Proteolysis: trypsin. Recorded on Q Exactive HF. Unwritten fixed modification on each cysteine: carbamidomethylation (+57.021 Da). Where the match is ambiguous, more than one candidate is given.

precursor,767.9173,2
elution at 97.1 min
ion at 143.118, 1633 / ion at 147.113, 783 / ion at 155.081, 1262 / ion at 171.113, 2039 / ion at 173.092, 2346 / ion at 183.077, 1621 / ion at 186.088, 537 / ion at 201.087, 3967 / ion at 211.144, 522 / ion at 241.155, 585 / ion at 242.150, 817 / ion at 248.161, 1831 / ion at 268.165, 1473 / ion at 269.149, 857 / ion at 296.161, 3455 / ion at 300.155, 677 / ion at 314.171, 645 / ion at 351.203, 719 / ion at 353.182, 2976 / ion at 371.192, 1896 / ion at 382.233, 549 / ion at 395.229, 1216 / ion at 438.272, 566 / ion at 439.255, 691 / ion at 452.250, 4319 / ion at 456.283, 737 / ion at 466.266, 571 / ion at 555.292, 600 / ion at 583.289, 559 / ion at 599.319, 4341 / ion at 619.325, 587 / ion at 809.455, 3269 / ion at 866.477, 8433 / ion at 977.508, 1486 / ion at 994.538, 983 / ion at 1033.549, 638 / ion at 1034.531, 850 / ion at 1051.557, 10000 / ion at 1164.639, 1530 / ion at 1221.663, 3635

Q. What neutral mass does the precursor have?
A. Neutral mass: 1533.820 Da; formula: (m/z − 1.00728) × 2.

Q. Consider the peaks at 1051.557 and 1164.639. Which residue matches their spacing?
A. Delta = 113.082; match: leucine or isoleucine (L/I) (residue mass 113.084).

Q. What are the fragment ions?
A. {"y1": 147.113, "y2": 248.161, "y3": 395.229, "y4": 452.250, "y5": 599.319, "y7": 809.455, "y8": 866.477, "y9": 994.538, "y10": 1051.557, "y11": 1164.639, "y12": 1221.663, "b2": 201.087, "b3": 314.171, "b4": 371.192, "y9-NH3": 977.508, "y10-H2O": 1033.549, "y10-NH3": 1034.531, "b2-H2O": 183.077, "b3-H2O": 296.161, "b4-H2O": 353.182, "b5-H2O": 466.266, "a2": 173.092, "int(LG-CO)": 143.118, "int(GP)": 155.081, "int(LG)": 171.113, "int(GQ)": 186.088, "int(PL)": 211.144, "int(ALG)": 242.150, "int(GPL)": 268.165}

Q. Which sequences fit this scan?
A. EALGLGQGPLFGFTK
Match confidence: confident, 99%

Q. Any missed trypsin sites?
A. The peptide contains none.